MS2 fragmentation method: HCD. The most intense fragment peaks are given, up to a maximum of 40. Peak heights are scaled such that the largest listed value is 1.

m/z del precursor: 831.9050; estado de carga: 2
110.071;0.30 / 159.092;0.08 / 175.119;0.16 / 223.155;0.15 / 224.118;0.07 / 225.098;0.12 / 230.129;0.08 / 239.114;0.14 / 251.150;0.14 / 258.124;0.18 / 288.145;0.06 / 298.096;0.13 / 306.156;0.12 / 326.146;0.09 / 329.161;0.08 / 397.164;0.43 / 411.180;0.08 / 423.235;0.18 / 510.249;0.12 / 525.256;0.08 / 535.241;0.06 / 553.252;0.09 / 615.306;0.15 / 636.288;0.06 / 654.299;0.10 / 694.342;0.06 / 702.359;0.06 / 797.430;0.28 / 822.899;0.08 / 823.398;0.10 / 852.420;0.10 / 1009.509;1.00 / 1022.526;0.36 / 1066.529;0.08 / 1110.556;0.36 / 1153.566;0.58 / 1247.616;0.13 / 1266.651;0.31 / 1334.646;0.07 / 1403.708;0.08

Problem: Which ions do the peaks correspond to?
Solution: y1 +R 175.119 | y7 797.430 | y9 +PD 1009.509 | y10 +T 1110.556 | y11 +H 1247.616 | y12 +S 1334.646 | b2 +WA 258.124 | b3 +A 329.161 | b5 +SH 553.252 | b6 +T 654.299 | y11-H2O^2 615.306 | y13-H2O^2 694.342 | b5-H2O 535.241 | b6-H2O 636.288 | a2 230.129 | a5 525.256 | parent-H2O^2 822.899 | parent-NH3^2 823.398 | internal SH 225.098 | internal HT 239.114 | internal SHT 326.146 | imm(H) 110.071 | imm(W) 159.092

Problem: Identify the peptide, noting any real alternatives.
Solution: WAASHTPDFFGSALR [99%]

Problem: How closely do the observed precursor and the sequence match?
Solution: The error is +0.2 ppm relative to the theoretical m/z of 831.9048.

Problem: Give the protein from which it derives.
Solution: Integrin alpha-5 (ITGA5, P08648), residues 447 to 461.